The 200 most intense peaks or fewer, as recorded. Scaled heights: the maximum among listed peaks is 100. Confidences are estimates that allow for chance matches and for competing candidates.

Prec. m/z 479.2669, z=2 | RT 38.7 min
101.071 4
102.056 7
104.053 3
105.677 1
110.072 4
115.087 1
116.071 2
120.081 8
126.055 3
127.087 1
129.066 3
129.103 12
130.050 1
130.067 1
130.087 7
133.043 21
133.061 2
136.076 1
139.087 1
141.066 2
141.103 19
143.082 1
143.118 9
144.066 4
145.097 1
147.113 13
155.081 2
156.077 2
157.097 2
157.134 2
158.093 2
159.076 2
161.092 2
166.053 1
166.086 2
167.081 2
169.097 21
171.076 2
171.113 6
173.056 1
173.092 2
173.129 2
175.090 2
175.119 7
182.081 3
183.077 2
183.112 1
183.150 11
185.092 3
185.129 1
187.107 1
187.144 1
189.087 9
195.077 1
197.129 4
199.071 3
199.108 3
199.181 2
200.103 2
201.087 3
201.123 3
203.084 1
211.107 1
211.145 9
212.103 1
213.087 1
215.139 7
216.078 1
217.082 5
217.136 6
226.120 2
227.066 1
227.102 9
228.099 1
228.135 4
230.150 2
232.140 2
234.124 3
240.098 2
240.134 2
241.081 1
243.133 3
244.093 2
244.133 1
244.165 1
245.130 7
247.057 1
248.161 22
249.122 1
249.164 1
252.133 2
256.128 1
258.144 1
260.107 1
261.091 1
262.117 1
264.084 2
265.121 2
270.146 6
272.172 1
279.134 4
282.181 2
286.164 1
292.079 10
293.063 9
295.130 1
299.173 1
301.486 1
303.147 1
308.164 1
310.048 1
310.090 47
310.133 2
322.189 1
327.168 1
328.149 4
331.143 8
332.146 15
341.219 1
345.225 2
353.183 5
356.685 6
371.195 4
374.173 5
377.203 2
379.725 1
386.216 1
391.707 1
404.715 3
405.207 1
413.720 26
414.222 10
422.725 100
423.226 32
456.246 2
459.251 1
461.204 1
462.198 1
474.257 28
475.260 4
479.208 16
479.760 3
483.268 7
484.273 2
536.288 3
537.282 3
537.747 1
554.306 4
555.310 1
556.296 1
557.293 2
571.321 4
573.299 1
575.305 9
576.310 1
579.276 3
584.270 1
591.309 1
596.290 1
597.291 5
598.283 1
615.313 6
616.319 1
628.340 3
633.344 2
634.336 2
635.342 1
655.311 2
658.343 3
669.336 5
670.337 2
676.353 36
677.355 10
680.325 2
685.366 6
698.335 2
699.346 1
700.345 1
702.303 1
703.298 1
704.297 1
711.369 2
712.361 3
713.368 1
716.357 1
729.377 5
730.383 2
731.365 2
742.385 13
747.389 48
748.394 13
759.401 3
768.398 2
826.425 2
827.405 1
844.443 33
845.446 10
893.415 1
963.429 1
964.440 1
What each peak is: y1 +K (147.11) | y2 +T (248.16) | y3 +E (377.20) | y4 +P (474.26) | y5 +T (575.31) | y6 +T (676.35) | y7 +A (747.39) | y8 +P (844.44) | y8²⁺ (422.73) | b2 +IP (211.15) | b3 +A (282.18) | y1-H2O (129.10) | y1-NH3 (130.09) | y2-H2O (230.15) | y4-H2O (456.25) | y5-H2O (557.29) | y6-H2O (658.34) | y7-H2O (729.38) | y8-H2O (826.43) | y8-H2O²⁺ (413.72) | a2 (183.15) | int PA-CO (141.10) | int AT-CO (145.10) | int AT-H2O (155.08) | int PA (169.10) | int TP-CO (171.11) | int AT (173.09) | int TP (199.11) | int PE (227.10) | int PAT-H2O (252.13) | int PAT (270.15) | int TPE (328.15) | int PATT (371.20) | int PATTPE (597.29) | E immonium (102.06) | y2 13C (249.16) | y8-H2O²⁺ 13C (414.22) | y8²⁺ 13C (423.23) | y4 13C (475.26) | y5 13C (576.31) | y6 13C (677.36) | y7-H2O 13C (730.38) | y7 13C (748.39) | y8 13C (845.45)
Top hit: IPATTPETK (0.99)
Modifications: none; Calculated mass: 956.5179 Da; Precursor error: +1.4 ppm; From protein: THO complex subunit 2 (THOC2, A0A8V0YJR6); Stretches of unproven order: none

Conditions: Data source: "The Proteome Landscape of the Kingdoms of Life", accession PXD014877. The sample: organism: Gallus gallus; fraction: high-pH fraction 7. The protease here was trypsin. The spectra come from Q Exactive, and fragmentation was by HCD.